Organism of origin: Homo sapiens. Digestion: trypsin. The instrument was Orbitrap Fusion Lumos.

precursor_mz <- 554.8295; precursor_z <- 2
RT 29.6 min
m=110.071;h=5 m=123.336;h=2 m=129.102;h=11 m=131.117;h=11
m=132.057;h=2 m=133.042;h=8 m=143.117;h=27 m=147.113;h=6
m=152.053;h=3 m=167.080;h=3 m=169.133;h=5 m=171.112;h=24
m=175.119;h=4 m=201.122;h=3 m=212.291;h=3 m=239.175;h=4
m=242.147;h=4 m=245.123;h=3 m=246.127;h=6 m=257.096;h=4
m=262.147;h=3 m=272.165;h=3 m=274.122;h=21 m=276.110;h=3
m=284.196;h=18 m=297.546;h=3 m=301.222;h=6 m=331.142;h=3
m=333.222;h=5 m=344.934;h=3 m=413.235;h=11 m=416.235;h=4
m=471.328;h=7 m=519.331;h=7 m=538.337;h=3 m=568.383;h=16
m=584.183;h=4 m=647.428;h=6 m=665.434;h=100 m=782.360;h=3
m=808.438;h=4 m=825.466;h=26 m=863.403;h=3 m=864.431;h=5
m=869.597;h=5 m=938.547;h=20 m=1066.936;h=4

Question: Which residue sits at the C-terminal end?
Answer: Lysine, i.e. K.

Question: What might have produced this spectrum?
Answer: {"AVLC[Carbamidomethyl]PPPVKK": "very high"}

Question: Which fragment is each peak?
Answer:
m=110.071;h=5[n/a] m=123.336;h=2[n/a] m=129.102;h=11[y1-18] m=131.117;h=11[n/a]
m=132.057;h=2[n/a] m=133.042;h=8[imm C(cam)] m=143.117;h=27[a2] m=147.113;h=6[y1]
m=152.053;h=3[n/a] m=167.080;h=3[n/a] m=169.133;h=5[n/a] m=171.112;h=24[b2]
m=175.119;h=4[n/a] m=201.122;h=3[n/a] m=212.291;h=3[n/a] m=239.175;h=4[n/a]
m=242.147;h=4[n/a] m=245.123;h=3[n/a] m=246.127;h=6[internal LC[Carbamidomethyl]-28] m=257.096;h=4[n/a]
m=262.147;h=3[n/a] m=272.165;h=3[n/a] m=274.122;h=21[internal LC[Carbamidomethyl]] m=276.110;h=3[n/a]
m=284.196;h=18[b3] m=297.546;h=3[n/a] m=301.222;h=6[n/a] m=331.142;h=3[n/a]
m=333.222;h=5[y6^2] m=344.934;h=3[n/a] m=413.235;h=11[y7^2] m=416.235;h=4[n/a]
m=471.328;h=7[y4] m=519.331;h=7[internal PPPVK] m=538.337;h=3[n/a] m=568.383;h=16[y5]
m=584.183;h=4[n/a] m=647.428;h=6[n/a] m=665.434;h=100[y6] m=782.360;h=3[n/a]
m=808.438;h=4[y7-17] m=825.466;h=26[y7] m=863.403;h=3[n/a] m=864.431;h=5[n/a]
m=869.597;h=5[n/a] m=938.547;h=20[y8] m=1066.936;h=4[n/a]